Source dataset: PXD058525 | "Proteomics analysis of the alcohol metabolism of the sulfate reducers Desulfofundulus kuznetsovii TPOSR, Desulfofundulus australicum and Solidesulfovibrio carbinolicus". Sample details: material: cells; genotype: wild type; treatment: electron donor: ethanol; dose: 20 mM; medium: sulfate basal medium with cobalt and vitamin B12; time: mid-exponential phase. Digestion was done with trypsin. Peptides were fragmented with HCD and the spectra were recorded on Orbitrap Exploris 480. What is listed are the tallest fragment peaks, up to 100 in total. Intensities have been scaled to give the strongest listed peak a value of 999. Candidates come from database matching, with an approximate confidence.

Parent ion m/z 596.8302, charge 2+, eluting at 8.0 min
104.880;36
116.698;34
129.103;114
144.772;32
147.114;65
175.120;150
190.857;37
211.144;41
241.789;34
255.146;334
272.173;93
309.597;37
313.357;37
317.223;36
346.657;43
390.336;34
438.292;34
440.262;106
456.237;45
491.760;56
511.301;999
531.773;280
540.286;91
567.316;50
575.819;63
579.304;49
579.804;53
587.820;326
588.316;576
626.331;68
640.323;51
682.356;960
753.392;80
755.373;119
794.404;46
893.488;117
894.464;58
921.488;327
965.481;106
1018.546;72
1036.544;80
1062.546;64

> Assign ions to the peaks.
511.301 y5, 682.356 b6, 588.316 precursor-NH3^2, 255.146 y2-NH3, 921.488 b9, 587.820 precursor-H2O^2, 531.773 y10-NH3^2, 175.120 y1, 755.373 y7, 893.488 a9, 965.481 y9-NH3, 440.262 y4, 272.173 y2, 540.286 y10^2, 753.392 b7, 626.331 y6, 1062.546 y10-NH3, 491.760 y9^2, 456.237 y8^2, 211.144 b2

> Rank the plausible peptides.
LPAREDAPAPR [confident]

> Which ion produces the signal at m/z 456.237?
m/z 456.237, ion y8^2, the last 8 residues (REDAPAPR), charge 2+.

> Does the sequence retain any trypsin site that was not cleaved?
1 found, after R4.